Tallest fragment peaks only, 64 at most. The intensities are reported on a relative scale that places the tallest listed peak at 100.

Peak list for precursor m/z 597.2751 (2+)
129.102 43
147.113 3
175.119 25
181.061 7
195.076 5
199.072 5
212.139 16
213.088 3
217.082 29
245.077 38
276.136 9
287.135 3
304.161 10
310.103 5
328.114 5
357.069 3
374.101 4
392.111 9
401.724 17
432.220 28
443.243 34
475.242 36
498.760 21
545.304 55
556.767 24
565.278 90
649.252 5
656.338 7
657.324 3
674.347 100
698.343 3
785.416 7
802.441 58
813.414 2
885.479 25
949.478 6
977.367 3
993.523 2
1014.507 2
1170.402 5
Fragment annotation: 175.119 is y_1 +R; 304.161 is y_2 +E; 432.220 is y_3 +Q; 545.304 is y_4 +I; 674.347 is y_5 +E; 802.441 is y_6 +K; 401.724 is y_6++; 949.478 is y_7 +M[Oxidation]; 475.242 is y_7++; 245.077 is b_2 +DE; 392.111 is b_3 +M[Oxidation]; 649.252 is b_5 +KE; 287.135 is y_2-NH3; 656.338 is y_5-H2O; 657.324 is y_5-NH3; 785.416 is y_6-NH3; 885.479 is y_7-CH4SO; 443.243 is y_7-CH4SO++; 328.114 is b_3-CH4SO; 374.101 is b_3-H2O; 217.082 is a_2; 565.278 is precursor-CH4SO++; 276.136 is internal M[Oxidation]K
Peptide matches:
1) DEM[Oxidation]KEIQER	confident
Calculated monoisotopic mass: 1192.5394 Da
Precursor error: -3.1 ppm
Intensity explained: 80%
Cleavages seen: 7 of 8
Neutral mass: 1192.536 Da

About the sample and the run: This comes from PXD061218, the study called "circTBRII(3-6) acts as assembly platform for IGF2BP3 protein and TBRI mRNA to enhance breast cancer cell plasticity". Species of origin: Homo sapiens. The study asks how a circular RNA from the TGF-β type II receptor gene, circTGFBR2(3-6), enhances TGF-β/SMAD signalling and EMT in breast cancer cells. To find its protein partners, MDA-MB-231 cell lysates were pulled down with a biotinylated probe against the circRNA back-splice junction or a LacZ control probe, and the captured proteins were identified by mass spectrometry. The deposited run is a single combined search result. Recorded for this sample: strain: MDA-MB-231; material: cell lysate; extract: RNA pull-down with biotinylated antisense probe, on-bead tryptic digest. The peptides come from proteins digested with trypsin. Note that the data were acquired on Orbitrap Exploris 480 with HCD fragmentation.